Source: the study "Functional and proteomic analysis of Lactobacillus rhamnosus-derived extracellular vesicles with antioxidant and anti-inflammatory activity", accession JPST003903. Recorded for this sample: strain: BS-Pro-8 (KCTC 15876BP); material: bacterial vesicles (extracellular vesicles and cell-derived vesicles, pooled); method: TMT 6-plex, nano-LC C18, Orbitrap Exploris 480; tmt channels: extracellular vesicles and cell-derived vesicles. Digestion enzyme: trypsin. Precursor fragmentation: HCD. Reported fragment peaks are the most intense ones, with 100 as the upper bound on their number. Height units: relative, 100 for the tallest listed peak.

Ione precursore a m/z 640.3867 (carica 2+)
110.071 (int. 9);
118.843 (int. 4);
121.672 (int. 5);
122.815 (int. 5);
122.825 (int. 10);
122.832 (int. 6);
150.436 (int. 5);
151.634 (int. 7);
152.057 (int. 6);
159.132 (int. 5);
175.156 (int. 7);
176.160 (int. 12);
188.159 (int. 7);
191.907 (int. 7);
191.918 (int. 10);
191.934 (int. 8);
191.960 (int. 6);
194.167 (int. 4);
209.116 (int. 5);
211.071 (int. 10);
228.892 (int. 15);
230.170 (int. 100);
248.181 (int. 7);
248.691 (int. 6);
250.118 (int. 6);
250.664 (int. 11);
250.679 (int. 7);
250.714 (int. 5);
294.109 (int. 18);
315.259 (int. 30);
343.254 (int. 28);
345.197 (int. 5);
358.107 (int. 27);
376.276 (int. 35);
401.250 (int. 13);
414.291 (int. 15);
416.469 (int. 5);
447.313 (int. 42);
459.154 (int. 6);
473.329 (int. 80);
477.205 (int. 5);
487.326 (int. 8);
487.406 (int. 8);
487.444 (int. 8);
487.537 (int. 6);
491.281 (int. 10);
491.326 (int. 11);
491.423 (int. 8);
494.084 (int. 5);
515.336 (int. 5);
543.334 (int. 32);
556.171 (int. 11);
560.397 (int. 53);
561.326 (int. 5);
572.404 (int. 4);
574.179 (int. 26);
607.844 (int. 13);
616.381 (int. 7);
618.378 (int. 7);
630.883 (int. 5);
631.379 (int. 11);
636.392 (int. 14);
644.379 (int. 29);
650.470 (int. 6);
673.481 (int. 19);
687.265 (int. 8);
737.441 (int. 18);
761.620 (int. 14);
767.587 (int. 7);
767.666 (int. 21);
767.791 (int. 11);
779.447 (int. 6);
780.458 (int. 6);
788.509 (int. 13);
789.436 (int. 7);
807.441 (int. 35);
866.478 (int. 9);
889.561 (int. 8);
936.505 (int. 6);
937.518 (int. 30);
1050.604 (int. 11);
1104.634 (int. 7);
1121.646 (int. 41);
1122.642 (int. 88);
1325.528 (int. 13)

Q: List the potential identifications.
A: (tmt)-LAETYPK(tmt)
Estimated probability: 99%
Close rivals: none

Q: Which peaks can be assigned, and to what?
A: 230.170 [intact tag], 315.259 [a1], 343.254 [b1], 376.276 [y1], 414.291 [b2], 473.329 [y2], 515.336 [a3], 543.334 [b3], 618.378 [y3-H2O], 631.379 [prec-H2O(2+)], 636.392 [y3], 644.379 [b4], 737.441 [y4], 779.447 [a5], 789.436 [b5-H2O], 807.441 [b5], 866.478 [y5], 937.518 [y6]

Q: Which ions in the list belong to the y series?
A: y1, y2, y3, y4, y5 and y6.

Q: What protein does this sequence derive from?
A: Glycoside hydrolase family 3 C-terminal domain-containing protein (H0N82_06835, A0A853J3W4), residues 493 to 499; number of other genes with the same peptide: 3.

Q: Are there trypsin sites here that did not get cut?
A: It has none.

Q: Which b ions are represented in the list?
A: b1, b2, b3, b4 and b5.